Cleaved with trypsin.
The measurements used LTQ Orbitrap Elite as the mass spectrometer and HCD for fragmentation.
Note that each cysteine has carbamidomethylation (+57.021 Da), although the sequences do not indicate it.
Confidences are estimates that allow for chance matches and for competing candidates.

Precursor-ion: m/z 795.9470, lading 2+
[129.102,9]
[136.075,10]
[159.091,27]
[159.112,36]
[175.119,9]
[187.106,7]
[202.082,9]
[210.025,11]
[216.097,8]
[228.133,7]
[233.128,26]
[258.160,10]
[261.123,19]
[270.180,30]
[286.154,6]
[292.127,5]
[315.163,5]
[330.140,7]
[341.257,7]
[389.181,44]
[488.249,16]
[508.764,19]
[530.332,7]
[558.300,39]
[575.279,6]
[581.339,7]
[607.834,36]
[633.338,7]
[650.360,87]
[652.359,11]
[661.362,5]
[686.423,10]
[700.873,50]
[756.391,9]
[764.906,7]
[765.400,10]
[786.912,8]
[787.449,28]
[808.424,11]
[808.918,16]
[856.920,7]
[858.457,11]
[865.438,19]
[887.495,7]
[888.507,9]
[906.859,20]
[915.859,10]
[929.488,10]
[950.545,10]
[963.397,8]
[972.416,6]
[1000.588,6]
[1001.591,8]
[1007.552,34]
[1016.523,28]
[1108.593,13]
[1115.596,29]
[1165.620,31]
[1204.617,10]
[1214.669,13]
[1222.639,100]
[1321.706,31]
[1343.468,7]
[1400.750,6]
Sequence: VGIVGGTGYTGVELLR - confident, 99%
Mods: none | Formula: C71H119N19O22 | Calculated mass: 1589.8777 Da | Explained intensity: 30% | Residues whose order the peaks leave open: V1-I3, Y9-T10, G11-V12, E13-L15
Fragment ions: 175.119 [y1]; 530.332 [y4]; 686.423 [y6]; 950.545 [y8]; 1007.552 [y9]; 1108.593 [y10]; 1165.620 [y11]; 1222.639 [y12]; 1321.706 [y13]; 661.362 [y13++]; 270.180 [b3]; 1204.617 [y12-H2O]; 652.359 [y13-H2O++]; 129.102 [a2]; 216.097 [internal GGT]; 315.163 [internal VGGT]; 136.075 [Imm-Y]